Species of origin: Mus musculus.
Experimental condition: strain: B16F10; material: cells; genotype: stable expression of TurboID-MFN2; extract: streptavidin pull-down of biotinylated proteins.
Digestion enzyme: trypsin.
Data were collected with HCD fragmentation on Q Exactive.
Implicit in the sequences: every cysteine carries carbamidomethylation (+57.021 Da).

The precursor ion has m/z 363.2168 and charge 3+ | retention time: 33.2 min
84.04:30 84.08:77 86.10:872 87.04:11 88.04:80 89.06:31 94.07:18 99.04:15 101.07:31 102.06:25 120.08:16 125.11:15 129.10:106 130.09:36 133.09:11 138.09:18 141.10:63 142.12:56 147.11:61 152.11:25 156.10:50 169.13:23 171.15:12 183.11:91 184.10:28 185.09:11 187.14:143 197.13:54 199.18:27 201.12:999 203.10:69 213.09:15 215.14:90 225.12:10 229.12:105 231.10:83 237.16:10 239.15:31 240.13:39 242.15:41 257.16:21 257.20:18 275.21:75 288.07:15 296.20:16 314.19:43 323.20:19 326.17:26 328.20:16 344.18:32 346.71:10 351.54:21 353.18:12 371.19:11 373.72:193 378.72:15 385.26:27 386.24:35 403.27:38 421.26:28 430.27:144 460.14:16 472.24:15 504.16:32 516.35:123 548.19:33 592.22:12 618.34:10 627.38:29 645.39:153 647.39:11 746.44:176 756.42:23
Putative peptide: DLLTELQKK
Match probability: 0.99
Other contenders: nothing close
Theoretical neutral mass: 1086.6285 Da
Cleavages seen: 7 of 8
Observed mass: 1086.629 Da
Marked peaks:
mz,ion
84.04,imm. E-H2O
84.08,imm. K-NH3
86.10,imm. L/I
88.04,a1
101.07,imm. Q
102.06,imm. E
129.10,y1-H2O
130.09,y1-NH3
147.11,y1
187.14,internal LT-CO
197.13,internal LT-H2O
201.12,a2
203.10,internal TE-CO
213.09,internal TE-H2O
215.14,internal LT
229.12,b2
231.10,internal TE
242.15,internal LQ
257.16,internal QK
257.20,y2-H2O
275.21,y2
314.19,y5-H2O 2+
323.20,y5 2+
326.17,internal LTE-H2O
344.18,internal LTE
353.18,internal ELQ-H2O
371.19,internal ELQ
373.72,y6 2+
385.26,y3-H2O
386.24,y3-NH3
403.27,y3
421.26,y7-H2O 2+
430.27,y7 2+
472.24,internal TELQ
516.35,y4
627.38,y5-H2O
645.39,y5
746.44,y6